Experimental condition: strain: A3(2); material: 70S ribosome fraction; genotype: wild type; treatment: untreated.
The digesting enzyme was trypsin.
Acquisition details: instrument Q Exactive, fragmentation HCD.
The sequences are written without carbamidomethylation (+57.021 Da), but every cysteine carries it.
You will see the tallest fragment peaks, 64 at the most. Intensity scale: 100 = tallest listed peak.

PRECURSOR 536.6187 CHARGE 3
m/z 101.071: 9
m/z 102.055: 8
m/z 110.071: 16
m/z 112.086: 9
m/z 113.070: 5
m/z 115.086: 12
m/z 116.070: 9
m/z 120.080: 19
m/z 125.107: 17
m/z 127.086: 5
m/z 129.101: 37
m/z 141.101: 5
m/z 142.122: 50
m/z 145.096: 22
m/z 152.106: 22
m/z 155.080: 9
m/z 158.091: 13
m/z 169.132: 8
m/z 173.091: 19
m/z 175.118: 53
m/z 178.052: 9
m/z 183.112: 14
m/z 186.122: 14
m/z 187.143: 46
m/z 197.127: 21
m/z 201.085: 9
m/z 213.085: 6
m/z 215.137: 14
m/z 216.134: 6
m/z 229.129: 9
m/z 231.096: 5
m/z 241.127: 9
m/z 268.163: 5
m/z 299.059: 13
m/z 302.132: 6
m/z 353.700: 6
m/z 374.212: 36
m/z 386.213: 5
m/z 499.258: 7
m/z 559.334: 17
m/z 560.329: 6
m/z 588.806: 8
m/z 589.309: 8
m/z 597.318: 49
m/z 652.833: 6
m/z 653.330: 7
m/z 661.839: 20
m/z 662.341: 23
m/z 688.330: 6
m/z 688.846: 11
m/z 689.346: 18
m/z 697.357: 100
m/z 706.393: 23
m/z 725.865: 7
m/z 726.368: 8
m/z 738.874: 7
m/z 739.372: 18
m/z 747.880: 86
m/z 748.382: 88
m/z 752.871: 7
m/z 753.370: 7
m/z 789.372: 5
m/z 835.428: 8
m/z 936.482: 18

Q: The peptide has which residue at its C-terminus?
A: R, arginine.

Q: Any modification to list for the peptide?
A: No reportable modification.

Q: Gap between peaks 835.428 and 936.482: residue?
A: They sit 101.054 apart, and that matches threonine (T) (residue mass 101.048).

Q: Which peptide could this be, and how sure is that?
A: LTAETRTEFGKGAAR (prob. 99%)

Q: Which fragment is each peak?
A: immonium E at 102.055 | immonium R-NH3 at 112.086 | immonium F at 120.080 | TA-CO internal at 145.096 | TA-H2O internal at 155.080 | y(1)-NH3 at 158.091 | TA internal at 173.091 | y(1) at 175.118 | GK internal at 186.122 | a(2) at 187.143 | b(2)-H2O at 197.127 | AE internal at 201.085 | ET-H2O internal at 213.085 | b(2) at 215.137 | y(2)-NH3 at 229.129 | ET internal at 231.096 | b(3)-H2O at 268.163 | TAE internal at 302.132 | y(7)++ at 353.700 | y(4) at 374.212 | y(11)-NH3++ at 588.806 | y(11)-NH3++ isotope at 589.309 | y(11)++ at 597.318 | y(12)-H2O++ at 652.833 | y(12)-NH3++ at 653.330 | y(12)++ at 661.839 | y(12)++ isotope at 662.341 | y(13)-NH3++ at 688.846 | y(13)-NH3++ isotope at 689.346 | y(13)++ at 697.357 | y(7) at 706.393 | y(14)-H2O++ at 738.874 | y(14)-NH3++ at 739.372 | y(14)++ at 747.880 | y(14)++ isotope at 748.382 | y(8) at 835.428 | y(9) at 936.482

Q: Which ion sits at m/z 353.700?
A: At m/z 353.700 the ion is y(7)++, which denotes the last 7 residues (FGKGAAR), charge 2+.

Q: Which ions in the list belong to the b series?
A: b2.

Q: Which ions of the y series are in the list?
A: y1, y4, y7, y8, y9, y11, y12, y13 and y14.

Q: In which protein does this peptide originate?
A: Large ribosomal subunit protein bL25 (rplY, Q9K3T9), residues 6 to 20.